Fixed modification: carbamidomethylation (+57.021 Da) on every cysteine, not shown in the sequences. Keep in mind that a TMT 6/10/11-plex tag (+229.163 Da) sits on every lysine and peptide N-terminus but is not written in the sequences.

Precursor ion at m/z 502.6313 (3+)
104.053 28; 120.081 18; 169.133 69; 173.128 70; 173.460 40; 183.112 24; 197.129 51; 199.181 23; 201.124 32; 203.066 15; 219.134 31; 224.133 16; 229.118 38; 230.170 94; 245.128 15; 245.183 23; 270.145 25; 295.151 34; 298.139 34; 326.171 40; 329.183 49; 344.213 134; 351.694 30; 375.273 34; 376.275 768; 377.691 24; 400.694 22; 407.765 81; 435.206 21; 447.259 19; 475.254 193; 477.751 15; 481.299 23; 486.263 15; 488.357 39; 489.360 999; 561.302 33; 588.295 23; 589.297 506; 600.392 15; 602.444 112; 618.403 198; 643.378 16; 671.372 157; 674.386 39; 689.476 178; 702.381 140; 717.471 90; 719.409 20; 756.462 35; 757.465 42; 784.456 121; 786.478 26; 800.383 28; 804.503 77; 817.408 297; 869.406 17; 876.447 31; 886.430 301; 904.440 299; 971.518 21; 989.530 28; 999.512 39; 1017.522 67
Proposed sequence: NMNLDSLLK
How sure: high
Runners-up: -
Intensity explained: 75% | Measured neutral mass: 1504.872 Da | Residues the ladder does not order: none
Fragment ions:
y1 376.275
y2 489.360
y2++ 245.183
y3 602.444
y4 689.476
y5 804.503
b1 344.213
b2 475.254
b3 589.297
b4 702.381
b5 817.408
b6 904.440
b7 1017.522
b5-NH3 800.383
b6-H2O 886.430
b7-H2O 999.512
a2 447.259
a3 561.302
a4 674.386
a6 876.447
a7 989.530
int SL-CO 173.128
int SL-H2O 183.112
int SL 201.124
int DS 203.066
int LD 229.118
imm(M) 104.053
whole tag 230.170

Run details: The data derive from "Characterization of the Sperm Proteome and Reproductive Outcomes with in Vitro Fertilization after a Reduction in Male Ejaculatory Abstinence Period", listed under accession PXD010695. Sample organism: Homo sapiens. The sample: material: sperm from semen; clinical group: normal. The protein sample was treated with trypsin for digestion. Acquisition: HCD on Orbitrap Fusion.